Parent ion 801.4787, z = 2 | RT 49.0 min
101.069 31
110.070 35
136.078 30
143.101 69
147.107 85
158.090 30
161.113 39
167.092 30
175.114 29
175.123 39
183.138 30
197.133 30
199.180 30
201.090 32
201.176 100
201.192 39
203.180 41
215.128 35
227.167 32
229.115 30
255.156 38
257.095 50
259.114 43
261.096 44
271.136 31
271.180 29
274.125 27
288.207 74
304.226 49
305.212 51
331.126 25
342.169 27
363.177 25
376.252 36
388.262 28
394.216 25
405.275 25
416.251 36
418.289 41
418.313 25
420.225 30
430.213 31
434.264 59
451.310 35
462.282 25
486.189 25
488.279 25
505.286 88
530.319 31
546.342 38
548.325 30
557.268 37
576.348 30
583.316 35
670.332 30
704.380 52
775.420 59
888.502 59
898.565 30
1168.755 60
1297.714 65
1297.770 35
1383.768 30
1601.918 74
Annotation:
175.114: y1 +R
488.279: y4 +AEL
898.565: y8
505.286: b2 +[+304.2054]-EA
704.380: b4 +AQ
775.420: b5 +A
888.502: b6 +L
158.090: y1-NH3
576.348: y11-NH3²⁺
1297.714: b10-NH3
548.325: a3
271.136: int. AAQ
101.069: Imm-Q
305.212: tag ion
Putative peptide: [+304.2054]-EAAQALLLAELR
How sure: secure, 98%
Could also be: n/a
Modifications: an iTRAQ 8-plex tag on the N-terminus
Theoretical neutral mass: 1600.9455 Da
Mass error: -1.7 ppm
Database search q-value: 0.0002
Source protein: WD repeat-containing protein 7 (Wdr7, Q9ERH3)
Residues: 1023-1034
Precursor neutral mass: 1600.943 Da
Residues the ladder does not order: E1-A2, A3-Q4, A9-L11

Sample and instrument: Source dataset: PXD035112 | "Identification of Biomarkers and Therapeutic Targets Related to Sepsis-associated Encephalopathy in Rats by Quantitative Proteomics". Taxon: Rattus norvegicus. Recorded for this sample: strain: Sprague-Dawley; material: whole brain tissue; time: 24 h after surgery; mixed groups: cecal ligation and puncture sepsis and sham surgery. Digestion enzyme: trypsin. Data were collected on TripleTOF 5600.